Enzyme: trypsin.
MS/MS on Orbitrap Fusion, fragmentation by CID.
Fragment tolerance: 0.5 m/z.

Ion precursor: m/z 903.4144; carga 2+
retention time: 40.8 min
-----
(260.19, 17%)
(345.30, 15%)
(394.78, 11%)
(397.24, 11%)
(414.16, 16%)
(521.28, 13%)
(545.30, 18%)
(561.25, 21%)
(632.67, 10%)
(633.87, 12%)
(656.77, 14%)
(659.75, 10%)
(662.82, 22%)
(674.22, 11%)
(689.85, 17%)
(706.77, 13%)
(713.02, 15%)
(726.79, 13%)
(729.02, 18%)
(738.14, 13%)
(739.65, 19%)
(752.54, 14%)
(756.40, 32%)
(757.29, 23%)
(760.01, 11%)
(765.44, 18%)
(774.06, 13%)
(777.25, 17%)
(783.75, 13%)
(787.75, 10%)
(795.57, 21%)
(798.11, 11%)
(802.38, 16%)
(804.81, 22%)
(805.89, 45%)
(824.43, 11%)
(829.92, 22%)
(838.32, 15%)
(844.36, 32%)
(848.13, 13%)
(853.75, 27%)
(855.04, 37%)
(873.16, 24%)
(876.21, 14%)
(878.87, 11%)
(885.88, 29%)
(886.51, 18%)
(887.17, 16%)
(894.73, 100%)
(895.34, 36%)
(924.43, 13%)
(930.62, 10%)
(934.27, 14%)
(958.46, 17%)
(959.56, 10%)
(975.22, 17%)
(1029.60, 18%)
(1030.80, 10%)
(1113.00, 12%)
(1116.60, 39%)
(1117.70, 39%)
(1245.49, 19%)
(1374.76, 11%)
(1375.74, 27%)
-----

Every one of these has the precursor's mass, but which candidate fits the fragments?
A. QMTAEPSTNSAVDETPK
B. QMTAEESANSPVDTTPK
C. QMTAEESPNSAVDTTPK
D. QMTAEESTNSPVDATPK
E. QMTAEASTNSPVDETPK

QMTAEESANSPVDTTPK, labeled B. Matches (b and y ions) = 6 for A, 14 for B, 10 for C, 10 for D and 8 for E.

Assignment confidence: 0.98
Peaks accounted for: 260.19 (b2) | 345.30 (y3) | 414.16 (b4-H2O) | 561.25 (y5 or b5) | 774.06 (y15^2+) | 777.25 (b7) | 844.36 (y8) | 848.13 (b8) | 894.73 (precursor-H2O^2+) | 895.34 (precursor-NH3^2+) | 958.46 (y9) | 959.56 (y9 isotope) | 1029.60 (y10) | 1030.80 (y10 isotope) | 1116.60 (y11) | 1245.49 (y12 or b12) | 1374.76 (y13)